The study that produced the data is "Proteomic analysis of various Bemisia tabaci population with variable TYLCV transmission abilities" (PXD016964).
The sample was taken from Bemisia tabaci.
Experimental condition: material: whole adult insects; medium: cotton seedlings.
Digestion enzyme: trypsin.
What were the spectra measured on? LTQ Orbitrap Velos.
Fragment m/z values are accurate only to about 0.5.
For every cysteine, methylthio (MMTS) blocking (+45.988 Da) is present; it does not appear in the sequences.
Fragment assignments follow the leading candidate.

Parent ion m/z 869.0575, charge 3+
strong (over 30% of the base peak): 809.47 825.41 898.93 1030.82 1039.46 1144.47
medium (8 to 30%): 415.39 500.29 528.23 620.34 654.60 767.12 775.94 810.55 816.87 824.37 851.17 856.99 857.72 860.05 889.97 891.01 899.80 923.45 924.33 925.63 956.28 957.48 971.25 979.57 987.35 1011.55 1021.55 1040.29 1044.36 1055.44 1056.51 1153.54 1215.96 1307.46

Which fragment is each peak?
y6: 620.34
y8 +GM[Oxidation]: 824.37
y9 +Y: 987.35
y10 +G: 1044.36
y14^2: 775.94
y15^2 +V: 825.41
y16^2 +F: 898.93
y19^2 +PAI: 1039.46
y21^2 +DI: 1153.54
b4: 528.23
b7 +PAI: 809.47
b9 +FV: 1055.44
b22^2: 1215.96
y16-18^2: 889.97
y21-18^2: 1144.47
a4: 500.29
b7+i: 810.55
b9+i: 1056.51

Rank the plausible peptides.
1) LWDIPAIFVCENNGYGM[Oxidation]GTSAER	firm

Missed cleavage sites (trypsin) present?
Missed cleavages: none.

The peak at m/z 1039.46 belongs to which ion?
It is y19^2 at m/z 1039.46: the last 19 residues (PAIFVCENNGYGMGTSAER), charge 2+.

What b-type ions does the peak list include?
b4, b7, b9 and b22.